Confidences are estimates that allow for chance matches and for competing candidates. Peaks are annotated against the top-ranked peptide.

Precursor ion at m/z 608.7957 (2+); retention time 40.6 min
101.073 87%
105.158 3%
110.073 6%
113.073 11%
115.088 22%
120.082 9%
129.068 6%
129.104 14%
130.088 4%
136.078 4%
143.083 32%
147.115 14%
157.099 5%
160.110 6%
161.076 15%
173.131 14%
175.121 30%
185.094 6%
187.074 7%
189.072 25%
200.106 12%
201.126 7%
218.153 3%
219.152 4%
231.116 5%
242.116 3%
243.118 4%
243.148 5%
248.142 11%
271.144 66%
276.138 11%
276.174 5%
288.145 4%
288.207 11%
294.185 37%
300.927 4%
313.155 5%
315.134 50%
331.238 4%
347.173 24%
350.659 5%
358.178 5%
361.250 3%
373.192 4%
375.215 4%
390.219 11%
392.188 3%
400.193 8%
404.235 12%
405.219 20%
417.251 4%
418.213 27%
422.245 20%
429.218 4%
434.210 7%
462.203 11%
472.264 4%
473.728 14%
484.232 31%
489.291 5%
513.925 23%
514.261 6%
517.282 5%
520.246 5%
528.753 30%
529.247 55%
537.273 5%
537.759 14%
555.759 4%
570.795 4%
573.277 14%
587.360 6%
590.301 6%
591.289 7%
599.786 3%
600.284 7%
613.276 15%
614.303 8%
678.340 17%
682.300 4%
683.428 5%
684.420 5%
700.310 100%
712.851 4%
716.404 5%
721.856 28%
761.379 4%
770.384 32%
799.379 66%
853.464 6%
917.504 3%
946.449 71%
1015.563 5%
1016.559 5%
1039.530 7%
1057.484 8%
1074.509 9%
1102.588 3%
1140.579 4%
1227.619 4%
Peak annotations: y(1) +R at 175.12, y(3) +GD at 347.17, y(4) +H at 484.23, y(5) +E at 613.28, y(6) +S at 700.31, y(6)^2+ at 350.66, y(7) +V at 799.38, y(7)^2+ at 400.19, y(8) +F at 946.45, y(8)^2+ at 473.73, y(9) +Q at 1074.51, y(9)^2+ at 537.76, y(10)^2+ +A at 573.28, b(2) +AA at 143.08, b(3) +Q at 271.14, b(4) +F at 418.21, b(5) +V at 517.28, y(6)-H2O at 682.30, y(9)-NH3 at 1057.48, y(9)-H2O^2+ at 528.75, y(9)-NH3^2+ at 529.25, a(2) at 115.09, a(3) at 243.15, a(4) at 390.22, a(5) at 489.29, precursor-H2O^2+ at 599.79, precursor-NH3^2+ at 600.28, int(AQ) at 200.11, int(QF-CO) at 248.14, int(QF) at 276.14, imm Q at 101.07, imm H at 110.07, imm F at 120.08
Proposed peptide: AAQFVSEHGDR
Posterior probability: 99%
PTMs: none; Formula: C51H77N17O18; Theoretical neutral mass: 1215.5632 Da; Error: +11.2 ppm; Precursor neutral mass: 1215.577 Da; Residues the ladder does not order: G9-D10

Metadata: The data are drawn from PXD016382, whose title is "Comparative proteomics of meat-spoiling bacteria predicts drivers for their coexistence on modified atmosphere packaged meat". Sample conditions: material: bacterial cells; medium: meat simulation medium; time: exponential growth phase. Digest: trypsin. How were the spectra acquired? On Q Exactive HF-X, using HCD.